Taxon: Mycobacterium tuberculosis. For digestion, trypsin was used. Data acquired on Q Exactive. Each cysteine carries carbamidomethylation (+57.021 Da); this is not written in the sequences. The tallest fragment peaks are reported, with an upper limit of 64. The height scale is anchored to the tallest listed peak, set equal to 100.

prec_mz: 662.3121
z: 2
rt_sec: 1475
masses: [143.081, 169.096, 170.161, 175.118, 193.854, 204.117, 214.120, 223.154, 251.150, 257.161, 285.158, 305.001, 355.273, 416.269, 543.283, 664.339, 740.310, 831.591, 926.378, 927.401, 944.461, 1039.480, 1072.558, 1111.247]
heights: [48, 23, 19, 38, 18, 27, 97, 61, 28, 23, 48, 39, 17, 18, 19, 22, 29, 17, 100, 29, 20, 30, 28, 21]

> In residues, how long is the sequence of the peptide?
13 amino acid residues.

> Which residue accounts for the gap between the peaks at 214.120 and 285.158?
The spacing comes out at 71.038. That corresponds to alanine (A), residue mass 71.037.

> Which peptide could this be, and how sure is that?
AAAAIGETDEYGR [0.99]

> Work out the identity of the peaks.
143.08,b2
175.12,y1
214.12,b3
257.16,a4
285.16,b4
740.31,y6
926.38,y8
1039.48,y9

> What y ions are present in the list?
y1, y6, y8 and y9.

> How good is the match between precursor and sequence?
The deviation from the calculated m/z of 662.3124 is -0.5 ppm.